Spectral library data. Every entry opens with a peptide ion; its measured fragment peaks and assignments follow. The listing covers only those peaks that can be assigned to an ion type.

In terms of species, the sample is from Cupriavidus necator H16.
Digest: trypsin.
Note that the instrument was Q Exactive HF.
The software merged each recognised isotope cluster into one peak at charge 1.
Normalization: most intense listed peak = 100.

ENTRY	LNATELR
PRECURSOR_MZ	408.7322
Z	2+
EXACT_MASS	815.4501
M/Z | Intensity (%) | Annotation
:--- | :--- | :---
102.055 | 10 | imm. E
158.093 | 27 | y1-NH3
175.119 | 80 | y1
186.089 | 13 | internal NA
200.139 | 21 | a2
211.108 | 35 | b2-NH3
228.134 | 54 | b2
271.176 | 15 | a3
288.203 | 82 | y2
417.246 | 31 | y3
518.291 | 41 | y4
589.329 | 100 | y5
686.344 | 38 | y6-NH3
703.372 | 78 | y6
Est. probability: 99%